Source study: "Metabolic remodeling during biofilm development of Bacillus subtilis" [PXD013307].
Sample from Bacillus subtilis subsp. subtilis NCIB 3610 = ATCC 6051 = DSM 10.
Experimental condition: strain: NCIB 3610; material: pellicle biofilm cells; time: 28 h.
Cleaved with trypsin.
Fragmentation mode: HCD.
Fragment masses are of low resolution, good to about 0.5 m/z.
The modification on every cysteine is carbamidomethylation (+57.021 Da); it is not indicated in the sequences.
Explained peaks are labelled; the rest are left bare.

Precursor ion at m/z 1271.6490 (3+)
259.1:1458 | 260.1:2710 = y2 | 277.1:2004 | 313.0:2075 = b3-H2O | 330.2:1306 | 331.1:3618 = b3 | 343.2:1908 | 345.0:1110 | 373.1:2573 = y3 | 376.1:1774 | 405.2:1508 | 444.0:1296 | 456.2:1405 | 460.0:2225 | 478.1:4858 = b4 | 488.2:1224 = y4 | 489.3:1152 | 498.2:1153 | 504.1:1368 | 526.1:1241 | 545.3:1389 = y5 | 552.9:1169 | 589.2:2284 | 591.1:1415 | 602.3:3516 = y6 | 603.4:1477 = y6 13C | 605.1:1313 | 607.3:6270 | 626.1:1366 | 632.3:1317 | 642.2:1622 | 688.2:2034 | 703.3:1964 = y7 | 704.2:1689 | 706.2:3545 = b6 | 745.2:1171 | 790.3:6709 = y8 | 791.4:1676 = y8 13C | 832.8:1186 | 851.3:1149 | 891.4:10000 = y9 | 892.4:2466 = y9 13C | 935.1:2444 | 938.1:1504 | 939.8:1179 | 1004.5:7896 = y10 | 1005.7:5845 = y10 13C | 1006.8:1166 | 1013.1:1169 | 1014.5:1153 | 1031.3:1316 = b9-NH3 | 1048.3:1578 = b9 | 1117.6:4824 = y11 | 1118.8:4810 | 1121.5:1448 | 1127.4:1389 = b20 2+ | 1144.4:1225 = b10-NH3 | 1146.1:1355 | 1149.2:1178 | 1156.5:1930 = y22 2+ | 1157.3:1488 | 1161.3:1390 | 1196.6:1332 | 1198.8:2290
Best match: DSQM[Oxidation]EVNDLLQLVAHTISNQVTNEIITSTGGDLLK
Estimated confidence: 0.99
Other possibilities: nothing close
Mods: oxidation on M4
Calculated monoisotopic mass: 3811.9150 Da
Precursor error: +2.7 ppm
Bond coverage: 16 of 34